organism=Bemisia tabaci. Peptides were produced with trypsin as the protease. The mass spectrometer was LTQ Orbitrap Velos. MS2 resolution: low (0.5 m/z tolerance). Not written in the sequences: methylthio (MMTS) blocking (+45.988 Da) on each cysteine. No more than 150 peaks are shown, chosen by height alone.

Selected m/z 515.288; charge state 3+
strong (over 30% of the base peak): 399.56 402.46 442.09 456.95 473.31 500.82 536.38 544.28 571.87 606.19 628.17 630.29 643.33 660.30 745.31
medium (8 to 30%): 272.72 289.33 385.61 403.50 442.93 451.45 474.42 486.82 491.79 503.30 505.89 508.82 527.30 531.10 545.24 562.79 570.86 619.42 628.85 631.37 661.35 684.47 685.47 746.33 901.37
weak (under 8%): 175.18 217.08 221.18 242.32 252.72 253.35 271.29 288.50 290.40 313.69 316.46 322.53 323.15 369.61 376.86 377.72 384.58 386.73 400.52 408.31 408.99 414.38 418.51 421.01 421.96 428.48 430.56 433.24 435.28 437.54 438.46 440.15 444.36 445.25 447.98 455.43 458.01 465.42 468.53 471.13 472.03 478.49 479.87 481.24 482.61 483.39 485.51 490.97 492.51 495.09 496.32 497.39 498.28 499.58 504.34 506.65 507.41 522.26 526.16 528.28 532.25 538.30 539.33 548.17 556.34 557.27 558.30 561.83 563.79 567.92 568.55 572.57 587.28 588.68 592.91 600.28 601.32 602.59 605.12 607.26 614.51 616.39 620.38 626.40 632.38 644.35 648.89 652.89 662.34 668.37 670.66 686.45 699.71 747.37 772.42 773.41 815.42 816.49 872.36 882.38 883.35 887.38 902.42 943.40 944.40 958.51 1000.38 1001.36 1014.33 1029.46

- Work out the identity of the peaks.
  175.18 [y1] | 272.72 [y5++] | 289.33 [y2] | 402.46 [y3] | 403.50 [y3 M+1] | 414.38 [b4] | 451.45 [b9++] | 473.31 [y4] | 474.42 [y4 M+1] | 491.79 [b10-H2O++] | 500.82 [b10++] | 527.30 [y5-NH3 or b11-H2O++] | 536.38 [b11++] | 544.28 [y5] | 545.24 [y5 M+1] | 556.34 [b6] | 562.79 [b12-H2O++] | 571.87 [b12++] | 619.42 [b13-H2O++] | 628.17 [b13++] | 643.33 [y6] | 644.35 [y6 M+1] | 685.47 [b7 or b14++] | 901.37 [b9] | 902.42 [b9 M+1]

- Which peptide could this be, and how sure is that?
  KALTAAESEVAALNR (confidence 0.99)

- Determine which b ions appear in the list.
  b4, b6, b9, b10, b11, b12 and b13.

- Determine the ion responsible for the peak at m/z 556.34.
  m/z 556.34 is assigned as b6, that is, the first 6 residues (KALTAA), charge 1+.